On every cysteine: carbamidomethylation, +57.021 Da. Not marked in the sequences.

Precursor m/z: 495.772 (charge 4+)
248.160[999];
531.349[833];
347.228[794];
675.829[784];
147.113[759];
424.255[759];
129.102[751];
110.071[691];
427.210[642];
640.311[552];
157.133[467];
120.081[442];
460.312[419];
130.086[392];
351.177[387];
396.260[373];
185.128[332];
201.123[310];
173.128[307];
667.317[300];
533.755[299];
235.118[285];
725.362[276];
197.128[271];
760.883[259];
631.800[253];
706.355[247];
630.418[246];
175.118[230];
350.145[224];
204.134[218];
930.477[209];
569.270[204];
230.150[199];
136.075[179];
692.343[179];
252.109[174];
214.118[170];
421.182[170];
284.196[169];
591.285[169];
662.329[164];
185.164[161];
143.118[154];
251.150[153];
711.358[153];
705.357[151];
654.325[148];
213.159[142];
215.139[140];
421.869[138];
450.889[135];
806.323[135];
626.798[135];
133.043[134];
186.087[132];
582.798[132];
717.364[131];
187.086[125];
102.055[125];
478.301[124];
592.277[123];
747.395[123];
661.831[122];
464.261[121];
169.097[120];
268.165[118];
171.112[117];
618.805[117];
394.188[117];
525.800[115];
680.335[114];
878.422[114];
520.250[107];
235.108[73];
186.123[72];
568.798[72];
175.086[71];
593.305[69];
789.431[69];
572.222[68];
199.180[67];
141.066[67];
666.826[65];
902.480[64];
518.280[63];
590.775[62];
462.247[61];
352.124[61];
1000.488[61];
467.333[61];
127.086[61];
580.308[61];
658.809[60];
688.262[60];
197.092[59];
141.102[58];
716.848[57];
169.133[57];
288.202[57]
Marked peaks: y1 = 147.113 | y2 = 248.160 | y3 = 347.228 | y4 = 460.312 | y5 = 531.349 | y6 = 630.418 | y10++ = 525.800 | b2 = 214.118 | b3 = 351.177 | b4 = 464.261 | b5 = 593.305 | b6 = 680.335 | b8 = 930.477 | b10++ = 582.798 | b11++ = 640.311 | b11+++ = 427.210 | b12++ = 675.829 | b12+++ = 450.889 | b13++ = 725.362 | b14++ = 760.883 | y1-H2O = 129.102 | y1-NH3 = 130.086 | y2-H2O = 230.150 | b2-NH3 = 197.092 | b6-H2O = 662.329 | b11-NH3++ = 631.800 | b12-H2O++ = 666.826 | b12-NH3++ = 667.317 | b13-NH3++ = 716.848 | a2 = 186.123 | a8 = 902.480 | internal AV-CO = 143.118 | internal AI-CO = 157.133 | internal AV = 171.112 | internal SL-CO = 173.128 | internal AI = 185.128 | internal IV-CO = 185.164 | internal SL = 201.123 | internal IV = 213.159 | internal HP = 235.118 | internal HL = 251.150 | internal NH = 252.109 | internal VAI = 284.196 | internal PHD = 350.145 | internal PHDA = 421.182 | internal PHDAV = 520.250 | internal PHDAVA = 591.285 | imm E = 102.055 | imm H = 110.071
Possible sequences:
  VNHLESLHPHDAVAIVTK - 0.99
Mods: none; Chemical formula: C88H142N26O26; Explained intensity: 67%; Cleavages seen: 14 of 17; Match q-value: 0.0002; Observed mass: 1979.059 Da; Stretches of unproven order: V1-N2, L7-H8, P9-H10

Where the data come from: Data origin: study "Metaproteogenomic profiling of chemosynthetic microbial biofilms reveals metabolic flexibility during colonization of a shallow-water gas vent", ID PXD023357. Sample details: organism: microbial mat metagenome (Epsilon- and Gammaproteobacteria); material: filamentous microbial biofilm; setting: shallow-water marine gas vent, about 3 m depth; extract: total protein, Laemmli buffer and urea, in-gel trypsin digest; method: label-free nanoLC-MS/MS, C18, Q Exactive HF, data-dependent acquisition. Digestion enzyme: trypsin.